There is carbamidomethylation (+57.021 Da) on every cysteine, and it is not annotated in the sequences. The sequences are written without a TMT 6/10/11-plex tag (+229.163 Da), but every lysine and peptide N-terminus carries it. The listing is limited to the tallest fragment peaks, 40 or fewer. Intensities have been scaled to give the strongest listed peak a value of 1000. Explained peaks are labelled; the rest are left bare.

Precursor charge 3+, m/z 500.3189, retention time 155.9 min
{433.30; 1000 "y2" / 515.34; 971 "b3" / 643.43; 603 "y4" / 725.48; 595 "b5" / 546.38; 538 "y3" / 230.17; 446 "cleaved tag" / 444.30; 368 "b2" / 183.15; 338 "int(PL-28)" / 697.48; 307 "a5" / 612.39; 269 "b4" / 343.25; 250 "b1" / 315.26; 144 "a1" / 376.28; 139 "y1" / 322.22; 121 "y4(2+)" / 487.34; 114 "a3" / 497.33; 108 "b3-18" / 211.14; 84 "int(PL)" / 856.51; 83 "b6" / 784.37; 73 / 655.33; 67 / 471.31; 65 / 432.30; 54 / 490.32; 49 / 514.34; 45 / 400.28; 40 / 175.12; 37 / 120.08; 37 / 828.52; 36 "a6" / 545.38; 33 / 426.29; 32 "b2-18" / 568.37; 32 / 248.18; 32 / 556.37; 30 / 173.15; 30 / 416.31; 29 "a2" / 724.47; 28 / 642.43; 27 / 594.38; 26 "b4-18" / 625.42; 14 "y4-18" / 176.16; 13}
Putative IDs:
#1 ITAPLMPLGK - 0.99
PTMs: only the fixed ones
Elemental formula: C64[13C]8H125N13[15N]2O16S
Bond coverage: 9 of 9
From protein: Laminin subunit gamma-2 (LAMC2, Q13753)
Protein positions: 296-305
Protein's organism: Homo sapiens
Observed mass: 1497.935 Da
Residues the ladder does not order: none

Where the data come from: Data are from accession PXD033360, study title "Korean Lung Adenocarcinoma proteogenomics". This sample is of Homo sapiens origin. Sample details: material: lung tissue; clinical group: never-smoker lung adenocarcinoma without EGFR or ALK alteration; extract: tryptic peptides, high-pH reversed-phase fraction, global proteome; fraction: 6. Enzymatic digestion was performed using trypsin. Spectra were acquired by HCD fragmentation; the instrument was Q Exactive.